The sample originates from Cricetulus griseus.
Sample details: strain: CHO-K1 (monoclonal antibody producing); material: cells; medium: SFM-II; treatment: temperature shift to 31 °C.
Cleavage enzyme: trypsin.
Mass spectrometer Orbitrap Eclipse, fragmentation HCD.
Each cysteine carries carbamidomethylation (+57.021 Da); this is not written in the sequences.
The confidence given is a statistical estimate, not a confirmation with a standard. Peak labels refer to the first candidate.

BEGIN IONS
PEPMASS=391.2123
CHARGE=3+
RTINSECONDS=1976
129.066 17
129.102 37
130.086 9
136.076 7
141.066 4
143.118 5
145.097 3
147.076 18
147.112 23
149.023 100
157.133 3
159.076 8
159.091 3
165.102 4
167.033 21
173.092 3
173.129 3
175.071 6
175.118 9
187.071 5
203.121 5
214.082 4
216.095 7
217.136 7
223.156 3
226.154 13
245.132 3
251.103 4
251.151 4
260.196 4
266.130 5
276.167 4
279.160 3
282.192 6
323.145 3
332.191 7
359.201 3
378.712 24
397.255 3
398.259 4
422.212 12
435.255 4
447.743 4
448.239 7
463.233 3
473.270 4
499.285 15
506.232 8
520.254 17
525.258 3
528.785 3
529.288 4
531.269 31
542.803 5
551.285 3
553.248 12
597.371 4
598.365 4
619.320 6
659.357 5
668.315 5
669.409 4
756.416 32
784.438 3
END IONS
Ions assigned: a_2 at 147.076; b_2 at 175.071; y_1 at 175.118; b_3-H2O at 214.082; y_6++ at 378.712; y_7++ at 435.255; y_9++ at 499.285; y_4 at 531.269; y_10++ at 542.803; y_6 at 756.416
First choice: SSGALPKPQMR [99%]
PTMs: none
Chemical formula: C49H86N16O15S
Monoisotopic mass: 1170.6179 Da
Bonds covered: 6 of 10
Source protein: Cytochrome c oxidase subunit 6C (LOC103161269, A0A8C2LBE9)